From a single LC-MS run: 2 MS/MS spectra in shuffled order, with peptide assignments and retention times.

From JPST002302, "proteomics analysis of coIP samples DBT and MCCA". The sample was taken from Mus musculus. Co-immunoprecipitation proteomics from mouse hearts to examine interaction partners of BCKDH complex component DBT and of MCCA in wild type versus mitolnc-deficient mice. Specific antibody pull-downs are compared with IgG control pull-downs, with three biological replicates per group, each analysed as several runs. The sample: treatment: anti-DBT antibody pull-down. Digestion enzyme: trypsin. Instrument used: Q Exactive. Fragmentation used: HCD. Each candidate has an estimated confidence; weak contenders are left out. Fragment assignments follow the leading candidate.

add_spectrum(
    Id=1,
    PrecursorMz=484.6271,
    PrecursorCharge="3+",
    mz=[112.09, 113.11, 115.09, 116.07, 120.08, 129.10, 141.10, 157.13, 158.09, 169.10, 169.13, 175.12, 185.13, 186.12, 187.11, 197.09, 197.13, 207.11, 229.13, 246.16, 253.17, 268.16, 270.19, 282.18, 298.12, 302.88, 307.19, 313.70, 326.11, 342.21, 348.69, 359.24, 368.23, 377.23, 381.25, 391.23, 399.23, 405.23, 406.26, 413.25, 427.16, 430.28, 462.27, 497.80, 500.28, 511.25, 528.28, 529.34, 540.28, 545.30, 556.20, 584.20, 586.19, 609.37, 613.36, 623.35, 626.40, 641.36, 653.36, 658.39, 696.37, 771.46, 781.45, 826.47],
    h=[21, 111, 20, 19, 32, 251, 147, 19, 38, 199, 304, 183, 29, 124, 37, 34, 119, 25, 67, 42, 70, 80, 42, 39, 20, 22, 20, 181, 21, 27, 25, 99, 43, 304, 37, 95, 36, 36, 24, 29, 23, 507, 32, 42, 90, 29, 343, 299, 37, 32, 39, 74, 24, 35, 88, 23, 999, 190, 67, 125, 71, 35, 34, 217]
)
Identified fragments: 175.12 [y1 +R] | 246.16 [y2 +A] | 359.24 [y3 +L] | 430.28 [y4 +A] | 529.34 [y5 +V] | 626.40 [y6 +P] | 313.70 [y6++] | 406.26 [y7++ +K(cam)] | 270.19 [b2 +LR] | 399.23 [b3 +E] | 528.28 [b4 +E] | 641.36 [b5 +L] | 826.47 [b6 +K(cam)] | 462.27 [b7++ +P] | 158.09 [y1-NH3] | 229.13 [y2-NH3] | 342.21 [y3-NH3] | 413.25 [y4-NH3] | 609.37 [y6-NH3] | 253.17 [b2-NH3] | 511.25 [b4-NH3] | 623.35 [b5-H2O] | 405.23 [b6-NH3++] | 500.28 [a4] | 613.36 [a5] | 157.13 [internal AL-CO] | 169.13 [internal PV-CO] | 185.13 [internal AL] | 197.13 [internal PV] | 268.16 [internal PVA] | 381.25 [internal PVAL] | 112.09 [immonium R-NH3]
Matches:
1. LREELK(cam)PVALAR 90%
Elution time: 13.5 minutes

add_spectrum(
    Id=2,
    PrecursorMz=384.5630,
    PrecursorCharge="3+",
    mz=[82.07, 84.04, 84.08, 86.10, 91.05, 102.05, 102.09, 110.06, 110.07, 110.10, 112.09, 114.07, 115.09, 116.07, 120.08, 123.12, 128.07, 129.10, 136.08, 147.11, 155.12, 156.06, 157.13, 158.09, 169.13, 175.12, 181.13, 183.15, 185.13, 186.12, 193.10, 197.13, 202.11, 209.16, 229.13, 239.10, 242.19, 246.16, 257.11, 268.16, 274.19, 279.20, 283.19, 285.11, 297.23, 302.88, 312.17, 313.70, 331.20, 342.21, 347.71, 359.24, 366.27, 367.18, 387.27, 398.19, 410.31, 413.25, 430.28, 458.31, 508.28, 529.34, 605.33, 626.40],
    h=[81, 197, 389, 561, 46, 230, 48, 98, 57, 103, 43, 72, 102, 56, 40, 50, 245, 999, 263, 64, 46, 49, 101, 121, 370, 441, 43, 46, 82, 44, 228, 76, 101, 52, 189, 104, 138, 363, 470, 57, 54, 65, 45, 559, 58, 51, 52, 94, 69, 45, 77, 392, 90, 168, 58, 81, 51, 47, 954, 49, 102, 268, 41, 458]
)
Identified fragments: 175.12 [y1 +R] | 246.16 [y2 +A] | 359.24 [y3 +L] | 430.28 [y4 +A] | 529.34 [y5 +V] | 626.40 [y6 +P] | 313.70 [y6++] | 156.06 [b1 +(+26)-E] | 285.11 [b2 +E] | 398.19 [b3 +L] | 312.17 [b5++ +KP] | 158.09 [y1-NH3] | 229.13 [y2-NH3] | 342.21 [y3-NH3] | 413.25 [y4-NH3] | 508.28 [b4-H2O] | 605.33 [b5-H2O] | 128.07 [a1] | 257.11 [a2] | 157.13 [internal AL-CO] | 169.13 [internal PV-CO] | 185.13 [internal AL] | 197.13 [internal PV] | 242.19 [internal LK] | 268.16 [internal PVA] | 84.04 [immonium E-H2O] | 84.08 [immonium K-NH3] | 86.10 [immonium L/I] | 102.05 [immonium E] | 112.09 [immonium R-NH3]
Matches:
1. (+26)-EELKPVALAR 90%
Elution time: 17.2 minutes